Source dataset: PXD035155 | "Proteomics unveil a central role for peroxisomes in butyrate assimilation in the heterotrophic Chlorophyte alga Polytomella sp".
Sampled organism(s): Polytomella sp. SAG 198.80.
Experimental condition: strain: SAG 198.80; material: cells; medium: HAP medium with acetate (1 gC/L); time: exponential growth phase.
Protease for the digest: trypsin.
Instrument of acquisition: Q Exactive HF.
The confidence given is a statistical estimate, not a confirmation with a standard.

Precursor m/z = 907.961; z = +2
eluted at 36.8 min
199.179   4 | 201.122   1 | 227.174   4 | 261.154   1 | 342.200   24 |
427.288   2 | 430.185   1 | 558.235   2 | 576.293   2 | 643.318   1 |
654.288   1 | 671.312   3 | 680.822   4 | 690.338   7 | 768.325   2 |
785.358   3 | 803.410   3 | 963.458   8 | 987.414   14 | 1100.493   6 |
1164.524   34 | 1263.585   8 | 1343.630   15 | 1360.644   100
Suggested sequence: LIDIPVSNC[Carbamidomethyl]LNSDINK
Assignment confidence: high, 99%
Modifications: carbamidomethylation on C9
Elemental formula: C77H131N21O27S
Matched intensity: 86%
Bond coverage: 9 of 15
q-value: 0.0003
Neutral mass: 1813.907 Da
Fragment assignments: a2 = 199.179, b2 = 227.174, y2 = 261.154, b3 = 342.200, y5 = 576.293, internal PVSNC[Carbamidomethyl]L = 671.312, y12(2+) = 680.822, y6 = 690.338, y8 = 963.458, y10 = 1164.524, y11 = 1263.585, y12-17 = 1343.630, y12 = 1360.644